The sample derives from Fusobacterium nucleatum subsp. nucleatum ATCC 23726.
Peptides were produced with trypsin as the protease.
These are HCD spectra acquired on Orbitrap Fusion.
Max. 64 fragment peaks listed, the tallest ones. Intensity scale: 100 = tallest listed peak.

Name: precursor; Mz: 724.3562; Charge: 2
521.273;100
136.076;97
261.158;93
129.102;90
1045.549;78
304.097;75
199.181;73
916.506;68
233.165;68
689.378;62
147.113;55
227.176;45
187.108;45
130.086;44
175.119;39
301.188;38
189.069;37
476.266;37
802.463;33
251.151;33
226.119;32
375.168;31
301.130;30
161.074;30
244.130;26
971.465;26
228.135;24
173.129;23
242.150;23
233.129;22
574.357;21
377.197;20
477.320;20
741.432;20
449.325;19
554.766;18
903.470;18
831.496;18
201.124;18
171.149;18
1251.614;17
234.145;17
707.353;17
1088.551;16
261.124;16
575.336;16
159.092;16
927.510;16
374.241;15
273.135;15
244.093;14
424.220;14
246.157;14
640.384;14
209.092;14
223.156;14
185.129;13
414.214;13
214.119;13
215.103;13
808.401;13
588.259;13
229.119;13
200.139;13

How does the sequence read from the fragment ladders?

The precursor ion at m/z 724.3562 carries charge 2+, so its neutral mass is 1446.698 Da.

Take water plus a proton (19.018) as the start and read the y series from the C-terminus:
y1 175.119: +156.101 = R
y2 246.157: +71.038 = A
y3 377.197: +131.040 = M
y4 476.266: +99.069 = V
y5 575.336: +99.070 = V
y6 689.378: +114.042 = N
y7 802.463: +113.085 = L/I
y8 916.506: +114.043 = N
y9 1045.549: +129.043 = E
Last y ion to whole peptide (MH+): 402.16 = an unread stretch

b ions, from the N-terminus, starting at a proton (1.007):
b2 189.069: +188.062 = possibly G + M, or S + T (order not shown)
b3 304.097: +115.028 = D

Across the two ladders, b 304.097 to the complement of y 1045.549: 99.07 = V

These steps get as far as <188.062>DVENLNVVMAR, leaving the gaps open. Read L as L or I.

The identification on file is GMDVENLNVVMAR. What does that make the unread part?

Gap 188.062 -> GM (188.062)
Total: 1446.696 Da calculated, 1446.698 Da from the precursor.

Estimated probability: 0.99
Peaks accounted for:
161.074 a2
175.119 y1
189.069 b2
246.157 y2
304.097 b3
377.197 y3
476.266 y4
575.336 y5
689.378 y6
802.463 y7
916.506 y8
1045.549 y9